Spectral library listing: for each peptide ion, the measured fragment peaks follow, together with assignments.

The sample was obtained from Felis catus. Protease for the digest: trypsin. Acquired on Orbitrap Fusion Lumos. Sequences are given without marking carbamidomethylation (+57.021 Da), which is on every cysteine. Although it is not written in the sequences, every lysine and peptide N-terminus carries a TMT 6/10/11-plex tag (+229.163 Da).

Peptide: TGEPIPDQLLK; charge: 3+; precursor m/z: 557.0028
BEGIN PEAKS
Mz 101.071 Int 55 Q immonium
Mz 102.055 Int 24 E immonium
Mz 110.071 Int 38
Mz 120.080 Int 77
Mz 158.117 Int 44
Mz 178.239 Int 43
Mz 183.150 Int 34
Mz 185.091 Int 81 int. PD-CO
Mz 199.179 Int 36
Mz 213.086 Int 167 int. PD
Mz 214.155 Int 26
Mz 230.113 Int 164
Mz 230.170 Int 177 tag ion
Mz 244.092 Int 42 int. DQ
Mz 248.180 Int 63
Mz 307.671 Int 47
Mz 312.176 Int 29
Mz 313.150 Int 44
Mz 323.134 Int 34
Mz 331.217 Int 67 b1
Mz 341.145 Int 470 int. PDQ
Mz 356.749 Int 87
Mz 359.250 Int 25 y1-NH3
Mz 375.271 Int 47
Mz 376.249 Int 42
Mz 376.275 Int 585 y1
Mz 385.170 Int 24
Mz 388.240 Int 103 b2
Mz 391.196 Int 35
Mz 426.233 Int 63
Mz 447.757 Int 49
Mz 454.229 Int 106 int. IPDQ
Mz 466.403 Int 24
Mz 471.794 Int 162 y6 2+
Mz 475.343 Int 25
Mz 488.358 Int 56
Mz 489.289 Int 81 a3
Mz 489.359 Int 1000 y2
Mz 516.279 Int 42
Mz 517.281 Int 823 b3
Mz 564.349 Int 39
Mz 570.346 Int 24
Mz 601.441 Int 33
Mz 602.443 Int 368 y3
Mz 613.338 Int 34
Mz 614.334 Int 489 b4
Mz 619.866 Int 33
Mz 628.877 Int 32
Mz 639.022 Int 25
Mz 681.412 Int 37
Mz 685.425 Int 48
Mz 698.419 Int 34
Mz 699.423 Int 573 a5
Mz 713.475 Int 134 y4-NH3
Mz 726.415 Int 47
Mz 727.417 Int 971 b5
Mz 730.501 Int 156 y4
Mz 828.505 Int 37 y5-NH3
Mz 845.527 Int 186 y5
Mz 939.496 Int 105 b7
Mz 942.581 Int 284 y6
Mz 1066.548 Int 29
Mz 1067.553 Int 82 b8
Mz 1137.190 Int 30
END PEAKS
Reliability: 0.99

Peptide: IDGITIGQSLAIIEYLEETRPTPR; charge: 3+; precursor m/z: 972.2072
BEGIN PEAKS
Mz 175.118 Int 142 y1
Mz 186.086 Int 98 int. GQ
Mz 230.169 Int 613 tag ion
Mz 255.108 Int 135
Mz 255.144 Int 102 y2-NH3
Mz 272.172 Int 115 y2
Mz 315.259 Int 239 a1
Mz 343.254 Int 284 b1
Mz 364.213 Int 494 y6 2+
Mz 412.757 Int 260
Mz 428.735 Int 162 y7 2+
Mz 450.273 Int 142
Mz 458.280 Int 735 b2
Mz 470.271 Int 391 y4
Mz 515.302 Int 327 b3
Mz 548.813 Int 448
Mz 557.818 Int 406
Mz 600.392 Int 233 a4
Mz 605.355 Int 270
Mz 628.386 Int 616 b4
Mz 631.330 Int 343 y10 2+
Mz 649.879 Int 212
Mz 685.405 Int 98
Mz 711.423 Int 284 b5-H2O
Mz 727.420 Int 181 y6
Mz 729.433 Int 836 b5
Mz 752.394 Int 94 y12 2+
Mz 824.507 Int 165 b6-H2O
Mz 839.437 Int 110 y7-NH3
Mz 842.517 Int 603 b6
Mz 844.453 Int 145 y14 2+
Mz 856.466 Int 97 y7
Mz 899.539 Int 286 b7
Mz 957.531 Int 595
Mz 966.202 Int 227 parent-H2O 3+
Mz 968.478 Int 251 y8-NH3
Mz 1027.598 Int 281 b8
Mz 1037.052 Int 378 y18 2+
Mz 1081.564 Int 135 y9-NH3
Mz 1093.595 Int 199 y19 2+
Mz 1096.618 Int 333 b9-H2O
Mz 1114.629 Int 321 b9
Mz 1144.117 Int 348 y20 2+
Mz 1200.657 Int 107 y21 2+
Mz 1201.620 Int 95
Mz 1207.152 Int 110
Mz 1227.714 Int 113 b10
Mz 1229.169 Int 1000 y22 2+
Mz 1244.626 Int 198 y10-NH3
Mz 1261.652 Int 163 y10
Mz 1277.676 Int 91 y23-H2O 2+
Mz 1286.682 Int 469 y23 2+
Mz 1298.749 Int 299 b11
Mz 1330.659 Int 103
Mz 1343.226 Int 124
Mz 1357.229 Int 110
Mz 1370.736 Int 188
Mz 1373.670 Int 261 y11-NH3
Mz 1379.242 Int 626
Mz 1390.694 Int 138 y11
Mz 1411.829 Int 135 b12
Mz 1486.751 Int 291 y12-NH3
Mz 1503.781 Int 117 y12
Mz 1599.833 Int 114 y13-NH3
END PEAKS
Reliability: 0.99

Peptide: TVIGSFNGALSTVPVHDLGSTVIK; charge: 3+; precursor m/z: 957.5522
BEGIN PEAKS
Mz 101.698 Int 80
Mz 104.086 Int 101
Mz 110.071 Int 220 H immonium
Mz 112.728 Int 112
Mz 113.687 Int 83
Mz 116.201 Int 99
Mz 120.081 Int 135 F immonium
Mz 120.118 Int 81
Mz 122.722 Int 89
Mz 133.611 Int 95
Mz 134.255 Int 97
Mz 136.075 Int 139
Mz 136.081 Int 109
Mz 138.634 Int 108
Mz 197.881 Int 153
Mz 202.469 Int 156
Mz 230.170 Int 713 tag ion
Mz 230.495 Int 118
Mz 303.224 Int 140 a1
Mz 343.074 Int 192
Mz 376.276 Int 641 y1
Mz 386.479 Int 138
Mz 430.287 Int 267 b2
Mz 488.462 Int 143
Mz 489.359 Int 235 y2
Mz 503.282 Int 1000
Mz 525.950 Int 138
Mz 529.794 Int 186
Mz 538.800 Int 229
Mz 543.370 Int 373 b3
Mz 562.298 Int 165 int. PVHDL
Mz 599.855 Int 354 y9 2+
Mz 626.644 Int 145
Mz 668.424 Int 139
Mz 687.424 Int 180 b5
Mz 689.477 Int 246 y4
Mz 714.396 Int 155
Mz 776.509 Int 193 y5
Mz 807.724 Int 143
Mz 827.417 Int 157
Mz 833.532 Int 483 y6
Mz 938.491 Int 153
Mz 946.612 Int 438 y7
Mz 948.536 Int 228 b7
Mz 963.021 Int 173 b17 2+
Mz 1005.557 Int 280 b8
Mz 1048.588 Int 178
Mz 1061.642 Int 241 y8
Mz 1076.590 Int 614 b9
Mz 1100.539 Int 175
Mz 1198.693 Int 223 y9
Mz 1359.737 Int 175 b12-H2O
Mz 1394.819 Int 460 y11
Mz 1458.819 Int 172 b13-H2O
Mz 1898.408 Int 237
END PEAKS
Reliability: 0.99